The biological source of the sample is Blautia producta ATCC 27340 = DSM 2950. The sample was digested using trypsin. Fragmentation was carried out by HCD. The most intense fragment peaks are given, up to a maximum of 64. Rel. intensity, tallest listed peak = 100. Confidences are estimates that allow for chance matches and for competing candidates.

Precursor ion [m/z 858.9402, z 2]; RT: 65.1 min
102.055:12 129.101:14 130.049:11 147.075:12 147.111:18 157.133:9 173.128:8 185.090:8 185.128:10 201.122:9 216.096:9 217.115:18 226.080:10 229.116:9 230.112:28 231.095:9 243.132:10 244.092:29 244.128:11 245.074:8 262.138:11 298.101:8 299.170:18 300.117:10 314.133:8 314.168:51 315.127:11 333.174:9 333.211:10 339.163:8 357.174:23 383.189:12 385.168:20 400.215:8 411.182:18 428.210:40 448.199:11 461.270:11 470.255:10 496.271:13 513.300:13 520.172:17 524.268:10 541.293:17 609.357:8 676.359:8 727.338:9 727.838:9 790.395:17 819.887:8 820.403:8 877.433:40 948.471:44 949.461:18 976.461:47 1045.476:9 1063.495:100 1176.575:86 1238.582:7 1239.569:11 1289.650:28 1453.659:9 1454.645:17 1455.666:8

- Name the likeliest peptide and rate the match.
  LANELLDASNNTGASVK - 0.99

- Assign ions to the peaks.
  102.055: E immonium
129.101: y1-H2O
147.111: y1
157.133: a2
185.128: b2
201.122: internal LD-CO
216.096: internal NT
226.080: internal NE-H2O
229.116: internal LD
230.112: internal TGA
243.132: internal EL
244.092: internal NE
299.170: b3
315.127: internal ANE
333.211: y3
339.163: internal NEL-H2O
357.174: internal NEL
400.215: a4
411.182: b4-NH3
428.210: b4
461.270: y5
470.255: internal NELL
513.300: a5
524.268: b5-NH3
541.293: b5
676.359: y7
790.395: y8
877.433: y9
948.471: y10
1045.476: y11-H2O
1063.495: y11
1176.575: y12
1238.582: b12-H2O
1239.569: b12-NH3
1289.650: y13
1454.645: b15-NH3

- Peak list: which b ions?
  b2, b3, b4 and b5.